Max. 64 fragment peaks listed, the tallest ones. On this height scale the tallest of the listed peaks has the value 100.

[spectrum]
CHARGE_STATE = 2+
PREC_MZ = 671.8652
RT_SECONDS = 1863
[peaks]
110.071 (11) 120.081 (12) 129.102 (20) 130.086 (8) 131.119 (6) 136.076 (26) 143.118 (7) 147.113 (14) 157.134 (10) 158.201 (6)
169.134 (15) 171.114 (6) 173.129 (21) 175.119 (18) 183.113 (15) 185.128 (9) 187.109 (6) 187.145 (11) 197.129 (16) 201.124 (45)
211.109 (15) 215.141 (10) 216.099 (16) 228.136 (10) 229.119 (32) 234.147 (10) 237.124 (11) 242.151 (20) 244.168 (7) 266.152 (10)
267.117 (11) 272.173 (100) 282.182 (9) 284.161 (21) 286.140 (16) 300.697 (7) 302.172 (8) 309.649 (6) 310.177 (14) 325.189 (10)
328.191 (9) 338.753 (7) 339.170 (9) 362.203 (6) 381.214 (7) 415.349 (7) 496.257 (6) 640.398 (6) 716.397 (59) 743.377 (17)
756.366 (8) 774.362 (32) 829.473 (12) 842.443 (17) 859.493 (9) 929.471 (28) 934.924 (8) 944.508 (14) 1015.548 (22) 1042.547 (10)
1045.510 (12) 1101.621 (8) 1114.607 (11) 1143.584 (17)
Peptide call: EVVADLPSGLQSK 99%
Mass error: +1.4 ppm
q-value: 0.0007
Fragment assignments:
129.102 y1-18
130.086 y1-17
147.113 y1
201.124 a2
211.109 b2-18
229.119 b2
234.147 y2
286.140 internal VAD
310.177 y6^2+
328.191 b3
362.203 y3
381.214 b4-18
716.397 y7
829.473 y8
944.508 y9
1015.548 y10
1114.607 y11

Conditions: The specimen is from Drosophila melanogaster. The study asks how the ER protein Gore-tex/Osiris23 (Gox) drives nanopore formation in Drosophila olfactory hair cuticle through ER-phagy and endocytosis. Affinity purification mass spectrometry of tagged Gox expressed in S2 cells was used to find interacting proteins, and a PTM analysis mapped Gox ubiquitination sites. Conditions of this sample: strain: Schneider 2 (S2) cells; material: cultured cells; medium: Sf-900II serum-free medium. Protease for the digest: trypsin.